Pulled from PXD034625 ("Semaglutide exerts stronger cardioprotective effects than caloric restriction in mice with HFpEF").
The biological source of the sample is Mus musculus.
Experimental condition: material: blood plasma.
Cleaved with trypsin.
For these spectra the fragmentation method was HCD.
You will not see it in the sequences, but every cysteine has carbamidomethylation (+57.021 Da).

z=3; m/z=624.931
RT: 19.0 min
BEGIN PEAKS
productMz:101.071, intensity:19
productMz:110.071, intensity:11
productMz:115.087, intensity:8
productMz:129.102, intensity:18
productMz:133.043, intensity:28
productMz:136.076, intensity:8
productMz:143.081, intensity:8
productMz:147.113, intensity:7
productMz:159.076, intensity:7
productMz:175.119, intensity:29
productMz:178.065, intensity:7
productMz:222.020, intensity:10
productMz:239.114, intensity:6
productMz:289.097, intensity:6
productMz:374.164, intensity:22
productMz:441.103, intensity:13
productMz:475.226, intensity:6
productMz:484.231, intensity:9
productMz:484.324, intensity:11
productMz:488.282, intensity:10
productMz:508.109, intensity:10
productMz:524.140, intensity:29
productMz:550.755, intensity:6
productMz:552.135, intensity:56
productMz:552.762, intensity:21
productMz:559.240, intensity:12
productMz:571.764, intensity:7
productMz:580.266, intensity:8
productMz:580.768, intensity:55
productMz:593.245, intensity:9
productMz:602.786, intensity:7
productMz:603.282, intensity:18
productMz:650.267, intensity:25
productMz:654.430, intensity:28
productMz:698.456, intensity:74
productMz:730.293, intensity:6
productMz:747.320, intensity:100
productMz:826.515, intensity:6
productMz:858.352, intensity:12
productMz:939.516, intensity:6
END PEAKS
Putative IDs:
  AALCYTASCQPGSCNGR (0.90)
Intensity explained: 37%
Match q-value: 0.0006
Protein: L-selectin (Sell, P18337)
Ion assignments:
BEGIN PEAKS
productMz:101.071, intensity:19, annotation:imm. Q
productMz:110.071, intensity:11, annotation:n/a
productMz:115.087, intensity:8, annotation:a2+
productMz:129.102, intensity:18, annotation:n/a
productMz:133.043, intensity:28, annotation:imm. C(cam)
productMz:136.076, intensity:8, annotation:imm. Y
productMz:143.081, intensity:8, annotation:b2+
productMz:147.113, intensity:7, annotation:n/a
productMz:159.076, intensity:7, annotation:n/a
productMz:175.119, intensity:29, annotation:y1+
productMz:178.065, intensity:7, annotation:n/a
productMz:222.020, intensity:10, annotation:n/a
productMz:239.114, intensity:6, annotation:n/a
productMz:289.097, intensity:6, annotation:n/a
productMz:374.164, intensity:22, annotation:y7++
productMz:441.103, intensity:13, annotation:n/a
productMz:475.226, intensity:6, annotation:n/a
productMz:484.231, intensity:9, annotation:n/a
productMz:484.324, intensity:11, annotation:n/a
productMz:488.282, intensity:10, annotation:n/a
productMz:508.109, intensity:10, annotation:n/a
productMz:524.140, intensity:29, annotation:n/a
productMz:550.755, intensity:6, annotation:n/a
productMz:552.135, intensity:56, annotation:n/a
productMz:552.762, intensity:21, annotation:n/a
productMz:559.240, intensity:12, annotation:n/a
productMz:571.764, intensity:7, annotation:n/a
productMz:580.266, intensity:8, annotation:n/a
productMz:580.768, intensity:55, annotation:n/a
productMz:593.245, intensity:9, annotation:y5+
productMz:602.786, intensity:7, annotation:n/a
productMz:603.282, intensity:18, annotation:n/a
productMz:650.267, intensity:25, annotation:y6+
productMz:654.430, intensity:28, annotation:n/a
productMz:698.456, intensity:74, annotation:n/a
productMz:730.293, intensity:6, annotation:y7-NH3+
productMz:747.320, intensity:100, annotation:y7+
productMz:826.515, intensity:6, annotation:n/a
productMz:858.352, intensity:12, annotation:y8-NH3+
productMz:939.516, intensity:6, annotation:n/a
END PEAKS